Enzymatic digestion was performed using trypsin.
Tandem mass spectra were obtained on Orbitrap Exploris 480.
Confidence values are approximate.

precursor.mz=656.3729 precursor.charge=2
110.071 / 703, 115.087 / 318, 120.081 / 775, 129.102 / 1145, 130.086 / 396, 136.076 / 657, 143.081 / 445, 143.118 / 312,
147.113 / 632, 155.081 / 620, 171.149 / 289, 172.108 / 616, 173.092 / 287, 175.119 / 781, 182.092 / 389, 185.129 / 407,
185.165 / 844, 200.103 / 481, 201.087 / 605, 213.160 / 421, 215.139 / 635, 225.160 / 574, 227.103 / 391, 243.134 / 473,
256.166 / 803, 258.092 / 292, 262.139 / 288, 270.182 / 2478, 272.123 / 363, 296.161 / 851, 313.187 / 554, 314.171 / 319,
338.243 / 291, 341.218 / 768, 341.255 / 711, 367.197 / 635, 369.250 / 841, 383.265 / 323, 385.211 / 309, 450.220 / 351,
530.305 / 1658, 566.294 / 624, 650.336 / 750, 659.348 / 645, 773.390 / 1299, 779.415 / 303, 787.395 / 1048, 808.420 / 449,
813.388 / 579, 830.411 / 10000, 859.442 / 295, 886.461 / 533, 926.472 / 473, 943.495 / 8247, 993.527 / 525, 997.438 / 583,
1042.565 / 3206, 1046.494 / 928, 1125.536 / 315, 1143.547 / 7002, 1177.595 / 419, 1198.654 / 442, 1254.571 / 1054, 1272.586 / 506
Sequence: LGVVLGNEGALNR
Chance of being right: 50%
Close rivals: IGVVLGNEGALNR (confidence 50%)
I/L variants: identical fragment masses.
Neutral mass: 1310.731 Da
Labelled peaks (top candidate):
110.071 / 703 [unassigned], 115.087 / 318 [unassigned], 120.081 / 775 [unassigned], 129.102 / 1145 [unassigned], 130.086 / 396 [unassigned], 136.076 / 657 [unassigned], 143.081 / 445 [unassigned], 143.118 / 312 [a_2],
147.113 / 632 [unassigned], 155.081 / 620 [unassigned], 171.149 / 289 [unassigned], 172.108 / 616 [unassigned], 173.092 / 287 [unassigned], 175.119 / 781 [y_1], 182.092 / 389 [unassigned], 185.129 / 407 [int. AL],
185.165 / 844 [int. VL-28], 200.103 / 481 [unassigned], 201.087 / 605 [unassigned], 213.160 / 421 [int. VL], 215.139 / 635 [unassigned], 225.160 / 574 [unassigned], 227.103 / 391 [unassigned], 243.134 / 473 [unassigned],
256.166 / 803 [int. GVV], 258.092 / 292 [unassigned], 262.139 / 288 [unassigned], 270.182 / 2478 [b_3], 272.123 / 363 [unassigned], 296.161 / 851 [unassigned], 313.187 / 554 [unassigned], 314.171 / 319 [unassigned],
338.243 / 291 [unassigned], 341.218 / 768 [unassigned], 341.255 / 711 [a_4], 367.197 / 635 [unassigned], 369.250 / 841 [b_4], 383.265 / 323 [unassigned], 385.211 / 309 [unassigned], 450.220 / 351 [unassigned],
530.305 / 1658 [y_5], 566.294 / 624 [unassigned], 650.336 / 750 [unassigned], 659.348 / 645 [y_6], 773.390 / 1299 [y_7], 779.415 / 303 [unassigned], 787.395 / 1048 [unassigned], 808.420 / 449 [unassigned],
813.388 / 579 [y_8-17], 830.411 / 10000 [y_8], 859.442 / 295 [unassigned], 886.461 / 533 [unassigned], 926.472 / 473 [y_9-17], 943.495 / 8247 [y_9], 993.527 / 525 [unassigned], 997.438 / 583 [unassigned],
1042.565 / 3206 [y_10], 1046.494 / 928 [unassigned], 1125.536 / 315 [unassigned], 1143.547 / 7002 [unassigned], 1177.595 / 419 [unassigned], 1198.654 / 442 [y_12], 1254.571 / 1054 [unassigned], 1272.586 / 506 [unassigned]
Likely co-fragmented peptide: QALAAELEPC[Carbamidomethyl]VHSLSTDK, 3+, precursor 656.99. Ions: y_1 147.11, b_2 200.10, y_2 262.14, b_3 313.19, y_4 450.22, y_6 650.34, y_7 787.40, y_8 886.46, y_9 1046.49, y_10 1143.55, y_11 1272.59